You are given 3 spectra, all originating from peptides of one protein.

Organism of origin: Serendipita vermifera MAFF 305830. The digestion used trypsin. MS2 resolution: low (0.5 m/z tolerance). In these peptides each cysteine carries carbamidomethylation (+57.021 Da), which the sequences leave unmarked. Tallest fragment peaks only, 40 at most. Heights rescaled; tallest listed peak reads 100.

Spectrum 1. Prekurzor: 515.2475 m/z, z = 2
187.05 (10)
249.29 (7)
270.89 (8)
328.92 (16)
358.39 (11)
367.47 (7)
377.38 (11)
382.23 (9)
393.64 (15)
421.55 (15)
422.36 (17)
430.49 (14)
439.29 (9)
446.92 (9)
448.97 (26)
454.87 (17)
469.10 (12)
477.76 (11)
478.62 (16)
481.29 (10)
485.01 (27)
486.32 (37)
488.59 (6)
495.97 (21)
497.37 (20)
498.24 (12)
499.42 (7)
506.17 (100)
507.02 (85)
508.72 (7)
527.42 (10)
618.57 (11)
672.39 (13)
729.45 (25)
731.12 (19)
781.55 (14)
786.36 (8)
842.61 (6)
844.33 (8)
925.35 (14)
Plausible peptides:
1. DANGWQNPK 90%
Fragment assignments: parent-H2O²⁺ 506.17; y(4) 486.32; y(6) 729.45; y(7)²⁺ 422.36; y(5) or b(6) 672.39; y(3) 358.39; b(2) 187.05; b(7) 786.36

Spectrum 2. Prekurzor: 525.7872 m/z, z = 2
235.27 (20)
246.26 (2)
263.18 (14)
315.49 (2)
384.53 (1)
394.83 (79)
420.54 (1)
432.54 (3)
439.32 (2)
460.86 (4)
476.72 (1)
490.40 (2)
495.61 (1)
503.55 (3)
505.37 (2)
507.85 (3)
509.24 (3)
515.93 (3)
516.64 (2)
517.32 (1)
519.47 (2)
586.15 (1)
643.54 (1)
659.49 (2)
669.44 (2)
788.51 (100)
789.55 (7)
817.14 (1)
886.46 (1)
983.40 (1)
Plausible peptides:
1. VYPWLSASK 99%
Fragment assignments: y(7) 788.51; y(7)²⁺ 394.83; a(2) 235.27; b(2) 263.18; b(5) 659.49; b(2)-NH3 246.26

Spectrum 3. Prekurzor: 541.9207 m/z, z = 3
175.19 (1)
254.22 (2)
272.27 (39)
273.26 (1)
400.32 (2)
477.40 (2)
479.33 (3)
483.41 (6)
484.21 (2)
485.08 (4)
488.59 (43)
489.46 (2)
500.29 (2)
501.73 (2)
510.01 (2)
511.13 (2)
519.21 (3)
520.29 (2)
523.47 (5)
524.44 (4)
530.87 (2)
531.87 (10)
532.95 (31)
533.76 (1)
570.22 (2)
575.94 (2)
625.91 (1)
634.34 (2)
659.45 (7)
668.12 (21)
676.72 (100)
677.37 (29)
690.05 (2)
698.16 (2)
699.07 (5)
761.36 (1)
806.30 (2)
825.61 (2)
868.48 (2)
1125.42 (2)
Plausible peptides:
1. LNEQGLAHDDGSDPR 99%
Fragment assignments: b(13)²⁺ 676.72; y(2) 272.27; b(13)-NH3²⁺ or b(13)-H2O²⁺ 668.12; y(13)²⁺ 699.07; y(12)²⁺ 634.34

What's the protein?
Glycoside hydrolase family 32 protein (M408DRAFT_119217, A0A0C2WTK1).

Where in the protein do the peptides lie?
DANGWQNPK (118-126), LNEQGLAHDDGSDPR (309-323), VYPWLSASK (603-611).

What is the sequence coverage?
The coverage comes to 33 of 675 residues, or 5%.